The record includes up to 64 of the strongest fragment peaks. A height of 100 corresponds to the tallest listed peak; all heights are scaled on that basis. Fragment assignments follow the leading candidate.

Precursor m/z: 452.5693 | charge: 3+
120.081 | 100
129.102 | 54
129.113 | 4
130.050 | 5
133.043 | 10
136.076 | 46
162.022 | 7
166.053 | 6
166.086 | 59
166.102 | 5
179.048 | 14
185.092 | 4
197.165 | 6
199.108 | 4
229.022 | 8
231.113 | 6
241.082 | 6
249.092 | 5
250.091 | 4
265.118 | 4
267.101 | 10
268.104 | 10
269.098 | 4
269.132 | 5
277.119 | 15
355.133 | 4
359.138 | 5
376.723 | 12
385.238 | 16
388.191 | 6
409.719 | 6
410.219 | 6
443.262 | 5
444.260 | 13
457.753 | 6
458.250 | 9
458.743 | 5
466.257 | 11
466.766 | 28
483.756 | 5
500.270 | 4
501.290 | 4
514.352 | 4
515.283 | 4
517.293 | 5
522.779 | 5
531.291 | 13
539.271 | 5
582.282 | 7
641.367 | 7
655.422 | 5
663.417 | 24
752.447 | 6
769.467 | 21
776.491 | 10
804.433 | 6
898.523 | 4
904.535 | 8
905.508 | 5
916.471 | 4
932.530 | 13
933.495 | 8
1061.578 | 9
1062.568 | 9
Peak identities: 166.086 (y1), 655.422 (b6), 769.467 (b7), 385.238 (b7^2), 932.530 (b8), 466.766 (b8^2), 1061.578 (b9), 531.291 (b9^2), 277.119 (y2-H2O), 199.108 (b2-NH3), 752.447 (b7-NH3), 376.723 (b7-NH3^2), 458.250 (b8-NH3^2), 522.779 (b9-NH3^2), 904.535 (a8), 120.081 (immonium F), 129.113 (immonium R), 136.076 (immonium Y)
Proposed peptide: KSARVINYEEF
Estimated probability: 0.99
Mods: none
Chemical formula: C61H94N16O19
Error: -1.5 ppm
Source protein: Tubulin polymerization-promoting protein family member 3 (TPPP3, Q9BW30)
Residues whose order the peaks leave open: K1-I6

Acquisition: Sample origin: Homo sapiens. Sarkosyl-insoluble pellets from frontal cortex of Alzheimer's disease brains were analysed by quantitative proteomics to measure amyloid-beta and tau peptides and their modifications. All runs are from AD brains; there is no control group. Conditions of this sample: material: frontal cortex; clinical group: Alzheimer's disease. The proteins underwent Lys-N digestion. Note that the data were acquired on Orbitrap Eclipse with HCD fragmentation.